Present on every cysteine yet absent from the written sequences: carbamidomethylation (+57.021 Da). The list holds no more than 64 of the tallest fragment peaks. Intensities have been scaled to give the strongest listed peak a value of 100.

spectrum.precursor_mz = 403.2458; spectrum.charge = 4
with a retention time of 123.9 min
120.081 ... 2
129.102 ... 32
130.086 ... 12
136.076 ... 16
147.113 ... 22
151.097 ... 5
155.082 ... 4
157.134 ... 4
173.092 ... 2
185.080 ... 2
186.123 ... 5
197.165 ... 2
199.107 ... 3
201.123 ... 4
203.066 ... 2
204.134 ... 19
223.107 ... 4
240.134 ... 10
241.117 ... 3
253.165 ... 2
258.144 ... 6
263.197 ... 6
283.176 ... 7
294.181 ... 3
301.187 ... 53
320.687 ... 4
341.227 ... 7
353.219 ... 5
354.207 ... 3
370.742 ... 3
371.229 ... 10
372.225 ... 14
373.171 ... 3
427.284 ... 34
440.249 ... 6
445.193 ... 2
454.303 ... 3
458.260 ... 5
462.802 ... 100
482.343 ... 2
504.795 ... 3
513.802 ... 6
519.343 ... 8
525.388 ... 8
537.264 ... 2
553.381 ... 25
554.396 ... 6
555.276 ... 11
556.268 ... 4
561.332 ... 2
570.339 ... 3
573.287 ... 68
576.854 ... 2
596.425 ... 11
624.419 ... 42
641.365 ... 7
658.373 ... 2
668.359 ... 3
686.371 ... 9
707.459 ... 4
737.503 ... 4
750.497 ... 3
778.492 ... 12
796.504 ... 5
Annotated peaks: y1-H2O 129.102, y1-NH3 130.086, y1 147.113, y3++ 151.097, internal-PG 155.082, y2-H2O 186.123, internal-LS 201.123, internal-SD 203.066, y2 204.134, b2-H2O 240.134, b2-NH3 241.117, b2 258.144, y3-H2O 283.176, y3 301.187, internal-ALR 341.227, b3-H2O 353.219, y7++ 370.742, b3 371.229, y4 372.225, y8++ 427.284, b4-H2O 440.249, internal-ELSD 445.193, b4 458.260, y9++ 462.802, internal-LRIV 482.343, b9-H2O++ 504.795, b9++ 513.802, y10++ 519.343, b5-H2O 555.276, b10-H2O++ 561.332, b10++ 570.339, b5 573.287, y11++ 576.854, a6 658.373, b6-H2O 668.359, b6 686.371
Candidate sequences:
1. KELSDIALRIVAPGK	0.99
PTMs: none
Chemical formula: C72H128N20O21
Calculated monoisotopic mass: 1608.9563 Da
Backbone bonds with an ion: 13 of 14
Protein's organism: Homo sapiens
Residues whose order the peaks leave open: K1-E2

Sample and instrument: Sample: Homo sapiens. Conditions of this sample: material: brain; extract: sarkosyl-insoluble fraction; clinical group: Parkinson's disease; method: label-free LC-MS/MS, Q Exactive Plus. Proteolysis was carried out with trypsin. MS2 fragmentation method: HCD.